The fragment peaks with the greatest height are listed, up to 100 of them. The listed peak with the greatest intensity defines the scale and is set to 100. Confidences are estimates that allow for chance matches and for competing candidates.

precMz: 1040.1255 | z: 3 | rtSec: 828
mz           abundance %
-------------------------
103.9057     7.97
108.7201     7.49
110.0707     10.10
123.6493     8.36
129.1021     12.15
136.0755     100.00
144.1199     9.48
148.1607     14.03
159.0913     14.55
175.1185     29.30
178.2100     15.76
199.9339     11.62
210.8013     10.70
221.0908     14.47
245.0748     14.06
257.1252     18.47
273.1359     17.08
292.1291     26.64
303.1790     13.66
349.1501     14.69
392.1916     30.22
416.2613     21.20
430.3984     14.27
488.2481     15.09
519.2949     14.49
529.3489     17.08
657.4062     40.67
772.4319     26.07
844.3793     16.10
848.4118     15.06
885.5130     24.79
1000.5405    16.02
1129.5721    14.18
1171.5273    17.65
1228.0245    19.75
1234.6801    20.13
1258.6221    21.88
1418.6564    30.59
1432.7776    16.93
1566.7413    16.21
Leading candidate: GAYGALMDEEDEGSKFC(cam)EEDIDQILQR
Assignment confidence: confident
Could also be: none
Modifications: carbamidomethylation on C17
Molecular formula: C130H200N34O51S2
Error: +0.1 ppm
Explained intensity: 57%
Bonds covered: 14 of 26
Stretches of unproven order: G1-Y3, A5-M7, D8-F16
Peak annotations: 175.1185 y1 | 303.1790 y2 | 416.2613 y3 | 529.3489 y4 | 657.4062 y5 | 772.4319 y6 | 885.5130 y7 | 1000.5405 y8 | 1129.5721 y9 | 1258.6221 y10 | 1418.6564 y11 | 1228.0245 y20^2 | 292.1291 b3 | 349.1501 b4 | 221.0908 internal YG | 245.0748 internal DE | 136.0755 imm(Y)

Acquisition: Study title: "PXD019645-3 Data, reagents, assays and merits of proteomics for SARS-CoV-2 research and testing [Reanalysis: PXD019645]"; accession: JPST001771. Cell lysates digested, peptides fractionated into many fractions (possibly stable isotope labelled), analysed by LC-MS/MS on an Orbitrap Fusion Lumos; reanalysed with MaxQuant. Digestion was done with trypsin. Measurements were performed with Orbitrap Fusion Lumos as the instrument.